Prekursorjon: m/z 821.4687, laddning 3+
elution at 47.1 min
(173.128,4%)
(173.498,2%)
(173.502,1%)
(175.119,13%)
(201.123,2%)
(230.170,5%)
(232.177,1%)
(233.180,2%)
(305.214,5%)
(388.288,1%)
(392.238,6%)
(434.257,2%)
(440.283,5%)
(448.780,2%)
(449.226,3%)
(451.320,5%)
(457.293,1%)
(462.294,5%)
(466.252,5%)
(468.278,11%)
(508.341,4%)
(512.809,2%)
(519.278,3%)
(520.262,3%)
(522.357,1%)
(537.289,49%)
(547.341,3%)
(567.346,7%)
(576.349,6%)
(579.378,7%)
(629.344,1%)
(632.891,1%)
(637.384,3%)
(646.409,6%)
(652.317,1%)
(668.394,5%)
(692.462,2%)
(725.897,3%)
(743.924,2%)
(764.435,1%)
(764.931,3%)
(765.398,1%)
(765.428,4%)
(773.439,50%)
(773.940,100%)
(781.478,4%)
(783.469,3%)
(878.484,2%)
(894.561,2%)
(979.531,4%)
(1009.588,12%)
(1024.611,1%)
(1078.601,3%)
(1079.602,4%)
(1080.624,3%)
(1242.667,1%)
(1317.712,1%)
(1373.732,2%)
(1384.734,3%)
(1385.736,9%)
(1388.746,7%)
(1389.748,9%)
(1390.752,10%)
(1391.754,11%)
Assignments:
m/z 451.320: y1 +K(tmtpro)
m/z 508.341: y2 +G
m/z 637.384: y3 +E
m/z 462.294: b3^2 +(tmtpro)-K(tmtpro)AD
m/z 576.349: b5^2 +ID
m/z 632.891: b6^2 +L
m/z 567.346: b5-18^2
m/z 305.214: intact tag
Possible sequences:
* (tmtpro)-K(tmtpro)ADIDLSSGSSGVEGK(tmtpro) | high
Mods: a TMTpro tag on the N-terminus, a TMTpro tag on K1 and a TMTpro tag on K16
Chemical formula: C87[13C]21H183N21[15N]6O36
Theoretical neutral mass: 2461.3846 Da
Precursor mass error: -0.1 ppm
Taxon: Rattus norvegicus

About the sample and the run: Sample from Rattus norvegicus. The protein sample was treated with trypsin for digestion. Instrument: Orbitrap Fusion; fragmentation: HCD.